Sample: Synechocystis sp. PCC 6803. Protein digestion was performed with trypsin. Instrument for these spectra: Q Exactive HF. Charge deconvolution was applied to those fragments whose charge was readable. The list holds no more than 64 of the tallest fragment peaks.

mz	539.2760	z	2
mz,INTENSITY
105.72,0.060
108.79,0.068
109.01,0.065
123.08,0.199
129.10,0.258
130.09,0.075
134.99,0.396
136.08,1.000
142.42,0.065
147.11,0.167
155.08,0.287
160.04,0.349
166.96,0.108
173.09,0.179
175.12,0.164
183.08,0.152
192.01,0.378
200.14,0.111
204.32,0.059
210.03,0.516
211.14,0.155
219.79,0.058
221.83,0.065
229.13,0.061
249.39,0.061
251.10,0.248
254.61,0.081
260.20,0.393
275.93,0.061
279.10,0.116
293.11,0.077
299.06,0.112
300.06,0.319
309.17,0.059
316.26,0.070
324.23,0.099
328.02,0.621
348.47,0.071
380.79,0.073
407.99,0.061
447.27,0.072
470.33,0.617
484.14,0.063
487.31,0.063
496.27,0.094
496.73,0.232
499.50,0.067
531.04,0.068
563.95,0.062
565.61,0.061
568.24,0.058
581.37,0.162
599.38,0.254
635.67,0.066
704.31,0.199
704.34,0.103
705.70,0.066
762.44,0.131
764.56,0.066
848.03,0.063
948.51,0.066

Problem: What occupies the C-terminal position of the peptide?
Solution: K, lysine.

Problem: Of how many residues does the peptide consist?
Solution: 9 residues.

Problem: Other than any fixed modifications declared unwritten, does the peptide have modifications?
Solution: No modifications to list.

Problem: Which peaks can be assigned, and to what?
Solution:
  147.11 y1 +K
  260.20 y2 +L
  470.33 y4 +PI
  599.38 y5 +E
  762.44 y6 +Y
  948.51 y8 +AD
  129.10 y1-H2O
  130.09 y1-NH3
  581.37 y5-H2O
  183.08 b2-H2O
  173.09 a2
  324.23 internal PIL
  136.08 imm Y

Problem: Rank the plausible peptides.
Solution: EADYEPILK
Assignment confidence: confident